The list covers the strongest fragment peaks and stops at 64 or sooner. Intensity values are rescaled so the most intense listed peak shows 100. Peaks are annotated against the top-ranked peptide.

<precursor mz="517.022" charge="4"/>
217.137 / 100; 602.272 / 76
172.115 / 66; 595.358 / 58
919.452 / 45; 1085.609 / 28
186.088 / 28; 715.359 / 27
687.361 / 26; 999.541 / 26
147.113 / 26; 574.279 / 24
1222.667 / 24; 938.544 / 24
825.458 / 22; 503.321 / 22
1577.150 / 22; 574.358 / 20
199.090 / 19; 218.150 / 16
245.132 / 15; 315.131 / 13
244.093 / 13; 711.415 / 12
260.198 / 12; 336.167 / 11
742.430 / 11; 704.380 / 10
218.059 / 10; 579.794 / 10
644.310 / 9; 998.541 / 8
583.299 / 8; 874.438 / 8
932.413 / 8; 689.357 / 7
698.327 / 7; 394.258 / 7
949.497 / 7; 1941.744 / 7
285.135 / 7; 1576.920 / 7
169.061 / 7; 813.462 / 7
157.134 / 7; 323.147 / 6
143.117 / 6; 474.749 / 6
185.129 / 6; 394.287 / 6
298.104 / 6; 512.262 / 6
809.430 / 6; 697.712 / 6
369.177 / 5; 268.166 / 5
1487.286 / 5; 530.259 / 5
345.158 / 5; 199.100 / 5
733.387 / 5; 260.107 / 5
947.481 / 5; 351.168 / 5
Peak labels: a(2) 217.137, y(10) 1085.609, y(1) 147.113, y(11) 1222.667, y(9) 938.544, y(8) 825.458, y(5) 503.321, y(6) 574.358, y(2) 218.150, b(2) 245.132, ANE internal 315.131, y(7) 711.415, y(13)^2+ 704.380, NAH internal 323.147, HFIN internal 512.262, y(15)-H2O^2+ 809.430
Best hit: MLANEVNAHFINHAATIAK (prob. 0.99)
PTMs: none
Molecular formula: C91H145N27O26S
Calculated mass: 2064.0575 Da
Cleavages seen: 11 of 18
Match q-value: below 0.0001
Protein match: Cache domain protein (TPHV1_210084, A0A0B7GYV9)
Order not shown by the fragments: M1-L2, A3-V6, N7-A8, A15-I17
Probable second peptide in the scan: IRDC(cam)GIC(cam)GMGGAAFPTHIK [z=4] - y(2) 260.198, y(5) 595.358, b(5) 602.272, b(6) 715.359, y(6) 742.430, y(7) 813.462, b(8) 932.413, y(10) 998.541

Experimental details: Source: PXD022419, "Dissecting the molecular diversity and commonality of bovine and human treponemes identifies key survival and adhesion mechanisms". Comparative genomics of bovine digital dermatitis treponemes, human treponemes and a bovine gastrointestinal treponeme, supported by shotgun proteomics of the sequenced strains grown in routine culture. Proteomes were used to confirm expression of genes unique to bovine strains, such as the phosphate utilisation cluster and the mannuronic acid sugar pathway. The sample: organism: Treponema phagedenis; material: cell pellet. Digest: trypsin. Measurements were performed with Q Exactive as the instrument.